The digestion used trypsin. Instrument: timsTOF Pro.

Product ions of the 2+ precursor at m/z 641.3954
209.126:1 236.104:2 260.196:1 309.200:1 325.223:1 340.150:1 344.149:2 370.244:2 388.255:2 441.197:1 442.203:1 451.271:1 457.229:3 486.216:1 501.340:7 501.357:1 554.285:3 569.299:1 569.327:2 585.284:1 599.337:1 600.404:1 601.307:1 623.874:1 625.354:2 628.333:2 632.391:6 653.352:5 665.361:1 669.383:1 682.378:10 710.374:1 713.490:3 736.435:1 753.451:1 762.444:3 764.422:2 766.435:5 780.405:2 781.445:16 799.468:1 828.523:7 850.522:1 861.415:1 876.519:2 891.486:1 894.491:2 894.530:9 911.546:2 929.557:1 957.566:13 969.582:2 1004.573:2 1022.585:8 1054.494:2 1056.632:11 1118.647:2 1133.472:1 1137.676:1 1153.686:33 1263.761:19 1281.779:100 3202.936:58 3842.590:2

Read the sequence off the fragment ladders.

The precursor at m/z 641.3954 with charge 2+ has a neutral mass of 1280.776 Da.

y series, C-terminal end first, starting from the mass of water plus a proton (19.018):
y2 260.196: +241.178 = a gap (could be K + L/I, in either order)
y3 388.255: +128.059 = Q
y4 501.340: +113.085 = L/I
y5 600.404: +99.064 = V
y6 713.490: +113.086 = L/I
y7 828.523: +115.033 = D
y8 957.566: +129.043 = E
y9 1056.632: +99.066 = V
y10 1153.686: +97.054 = P
Gap between the last y ion and the whole peptide (MH+): 128.10 = K

With a proton (1.007) as the starting point, the b ladder from the N-terminus reads:
b(n) 325.223: +324.216 = an unread stretch
b(n) 569.299: +244.076 = a gap (could be D + E, or M(+15.99) + P, in either order)
b(n) 682.378: +113.079 = L/I
b(n) 781.445: +99.067 = V
b(n) 894.530: +113.085 = L/I
b(n) 1022.585: +128.055 = Q
Last b ion to whole peptide (MH+, less water): 241.19 = a gap (could be K + L/I, in either order)

Partial sequence: KPVEDLVLQ<gap 241.178>. Mass does not tell L from I, so L stands for either.

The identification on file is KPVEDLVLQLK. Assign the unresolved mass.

241.178 Da is LK, whose residues add up to 241.179.
The whole peptide comes to 1280.770 Da, against 1280.776 measured.

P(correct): 99%
Ion assignments: b2-17 209.126, y2 260.196, b3 325.223, y3-18 370.244, y3 388.255, int. PVED 441.197, int. VEDL 457.229, y4 501.340, int. PVEDL 554.285, b5 569.299, y5 600.404, prec-18^2+ 632.391, int. PVEDLV 653.352, b6-17 665.361, b6 682.378, y6 713.490, a7 753.451, b7-17 764.422, b7 781.445, y7 828.523, b8-18 876.519, b8 894.530, y8 957.566, b9-18 1004.573, b9 1022.585, y9 1056.632, b10-17 1118.647, y10 1153.686, prec 1281.779